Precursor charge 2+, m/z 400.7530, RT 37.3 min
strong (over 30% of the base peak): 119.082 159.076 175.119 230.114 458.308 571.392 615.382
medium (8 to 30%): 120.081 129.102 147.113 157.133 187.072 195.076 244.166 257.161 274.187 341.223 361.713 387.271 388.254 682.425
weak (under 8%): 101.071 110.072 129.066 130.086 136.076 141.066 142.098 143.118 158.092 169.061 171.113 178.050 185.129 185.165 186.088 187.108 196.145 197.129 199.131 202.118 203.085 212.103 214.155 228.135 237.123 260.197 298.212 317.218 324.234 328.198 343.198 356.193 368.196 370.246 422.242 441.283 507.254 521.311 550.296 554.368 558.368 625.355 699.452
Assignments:
ion	m/z
y1 +R	175.119
y2 +V	274.187
y3 +I	387.271
y4 +A	458.308
y5 +I	571.392
y6 +Q	699.452
b2 +TQ	230.114
b3 +I	343.198
y1-NH3	158.092
y2-NH3	257.161
y3-NH3	370.246
y4-NH3	441.283
y5-NH3	554.368
y6-NH3	682.425
b2-H2O	212.103
a2	202.118
int IA-CO	157.133
int IA	185.129
int IAI	298.212
imm(Q)	101.071
Potential peptides: {"TQIAIVR": "99%"}
Modifications: none
Calculated monoisotopic mass: 799.4916 Da
Intensity explained: 52%
Stretches of unproven order: none

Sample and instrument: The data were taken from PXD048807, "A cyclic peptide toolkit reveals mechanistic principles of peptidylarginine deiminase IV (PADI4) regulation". Source organism: Mus musculus. The sample: strain: E14 mouse embryonic stem cells; material: cell lysate; genotype: stable expression of human PADI4; extract: cyclic peptide pull-down. For digestion, trypsin was used. Run on Q Exactive, fragmented with HCD.